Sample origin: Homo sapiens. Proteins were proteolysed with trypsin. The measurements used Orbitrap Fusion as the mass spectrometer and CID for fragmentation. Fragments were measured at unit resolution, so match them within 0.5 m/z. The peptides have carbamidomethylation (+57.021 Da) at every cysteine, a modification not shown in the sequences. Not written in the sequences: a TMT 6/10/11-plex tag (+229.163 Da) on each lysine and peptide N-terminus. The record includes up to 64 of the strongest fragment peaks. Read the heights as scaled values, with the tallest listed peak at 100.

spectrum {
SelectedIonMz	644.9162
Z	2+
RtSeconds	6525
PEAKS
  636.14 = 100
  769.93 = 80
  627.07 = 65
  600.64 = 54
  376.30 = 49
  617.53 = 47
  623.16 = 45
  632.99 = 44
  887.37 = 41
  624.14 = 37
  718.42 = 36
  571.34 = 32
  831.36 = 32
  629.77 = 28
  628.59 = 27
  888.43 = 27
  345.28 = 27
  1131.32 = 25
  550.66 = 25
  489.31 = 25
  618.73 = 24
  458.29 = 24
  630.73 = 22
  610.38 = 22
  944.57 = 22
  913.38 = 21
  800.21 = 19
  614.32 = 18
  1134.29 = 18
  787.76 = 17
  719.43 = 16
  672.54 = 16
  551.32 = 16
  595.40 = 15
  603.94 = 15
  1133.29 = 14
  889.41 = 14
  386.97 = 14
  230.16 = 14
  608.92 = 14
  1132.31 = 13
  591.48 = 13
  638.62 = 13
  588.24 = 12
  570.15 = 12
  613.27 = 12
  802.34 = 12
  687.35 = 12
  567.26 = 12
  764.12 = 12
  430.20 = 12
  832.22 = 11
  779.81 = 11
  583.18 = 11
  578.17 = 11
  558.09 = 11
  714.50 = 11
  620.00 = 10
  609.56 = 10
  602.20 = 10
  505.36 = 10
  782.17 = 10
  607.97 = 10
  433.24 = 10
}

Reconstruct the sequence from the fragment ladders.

The precursor at m/z 644.9162, charge 2+, has a neutral mass of 1287.818 Da.

The y ions, taken from the C-terminus, build up from water plus a proton (19.018):
y1 376.30: +357.28 = K(+229.16)
y2 489.31: +113.01 = L/I
y3 617.53: +128.22 = Q
y4 718.42: +100.89 = T
y5 831.36: +112.94 = L/I
y6 944.57: +113.21 = L/I
End of the y ladder to MH+: 344.26 = D with the terminal +229.16

From the N-terminus, the b series, with one proton (1.007) as its origin:
b1 345.28: +344.27 = D with the terminal +229.16
b2 458.29: +113.01 = L/I
b3 571.34: +113.05 = L/I
b4 672.54: +101.20 = T
Last b -> MH+ - H2O (whole peptide): 598.27 = a gap that this step does not resolve

The peptide in the match is DILTQLK, at 1287.817 Da by calculation. The mass differences alone cannot distinguish L from I.

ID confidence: very strong, 99%
Peak labels: 345.28 = b1 | 376.30 = y1 | 430.20 = a2 | 458.29 = b2 | 489.31 = y2 | 571.34 = b3 | 617.53 = y3 | 618.73 = y3 M+1 | 636.14 = p-H2O^2 | 672.54 = b4 | 718.42 = y4 | 719.43 = y4 M+1 | 831.36 = y5 | 832.22 = y5 M+1 | 944.57 = y6